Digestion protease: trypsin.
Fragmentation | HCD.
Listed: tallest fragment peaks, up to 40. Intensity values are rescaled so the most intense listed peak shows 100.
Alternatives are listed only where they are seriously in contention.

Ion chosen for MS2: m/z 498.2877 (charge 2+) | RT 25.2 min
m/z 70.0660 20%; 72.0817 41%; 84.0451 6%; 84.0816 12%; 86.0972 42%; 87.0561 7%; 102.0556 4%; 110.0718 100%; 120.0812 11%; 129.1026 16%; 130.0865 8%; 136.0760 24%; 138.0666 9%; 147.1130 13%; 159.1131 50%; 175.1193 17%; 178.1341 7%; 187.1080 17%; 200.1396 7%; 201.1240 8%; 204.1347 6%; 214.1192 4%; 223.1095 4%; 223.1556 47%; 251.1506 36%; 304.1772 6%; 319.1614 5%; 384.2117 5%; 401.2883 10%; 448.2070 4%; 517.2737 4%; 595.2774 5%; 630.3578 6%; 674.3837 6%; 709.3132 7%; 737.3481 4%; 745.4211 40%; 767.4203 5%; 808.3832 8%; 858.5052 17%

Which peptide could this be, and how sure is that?
#1 HLATGDLLR (near certain, 99%)

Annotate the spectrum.
y1+ (175.1193), y3+ (401.2883), y6+ (674.3837), y7+ (745.4211), y8+ (858.5052), b2+ (251.1506), b3-H2O+ (304.1772), a2+ (223.1556), imm. L/I (86.0972), imm. H (110.0718)

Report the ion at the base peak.
Assignment for m/z 110.0718: imm. H, i.e. the immonium ion of histidine.

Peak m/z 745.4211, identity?
At m/z 745.4211 the ion is y7+, which denotes the last 7 residues (ATGDLLR), charge 1+.

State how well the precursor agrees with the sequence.
m/z (calc) = 498.2853; error = +4.9 ppm.

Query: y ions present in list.
y1, y3, y6, y7 and y8.